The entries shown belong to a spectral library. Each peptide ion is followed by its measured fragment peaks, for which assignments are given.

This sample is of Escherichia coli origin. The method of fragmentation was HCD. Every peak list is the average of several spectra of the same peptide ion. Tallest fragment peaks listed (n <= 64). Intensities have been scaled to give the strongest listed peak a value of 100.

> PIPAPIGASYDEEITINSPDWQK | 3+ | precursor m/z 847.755
120.081	36	?
127.087	17	?
129.102	30	y1-H2O
130.086	20	y1-NH3
136.076	37	Imm-Y
141.102	17	?
147.113	34	y1
155.082	17	?
159.091	17	Imm-W
175.119	20	?
183.149	71	a2
187.145	40	?
211.144	49	b2
213.087	15	int. PD
233.128	55	?
243.134	15	int. EI
245.077	17	int. DE
246.156	17	?
249.123	14	?
258.145	22	y2-NH3
261.124	18	?
268.164	23	int. PIG
294.181	24	?
374.120	16	int. DEE
390.166	26	?
454.211	46	?
461.247	37	y3
507.292	27	int. PAPIGA
537.234	17	?
553.279	21	?
554.276	24	?
589.373	25	b6
624.213	15	?
673.331	89	y5
704.329	20	?
717.431	32	b8
721.371	69	?
723.365	15	?
760.358	48	y6
766.351	30	?
773.887	17	?
808.402	56	?
854.404	22	?
856.403	22	y7-H2O
857.382	24	y7-NH3
864.942	31	?
872.419	15	?
874.407	100	y7
910.449	15	?
938.478	43	?
962.417	16	?
970.462	15	y8-NH3
983.969	23	?
987.489	32	y8
1002.997	40	?
1020.521	14	?
1071.490	20	?
1082.543	15	b11
1084.528	25	?
1088.535	78	y9
1130.496	29	?
1138.012	15	?
1211.595	15	b12
1340.631	36	b13
Estimated confidence: almost certain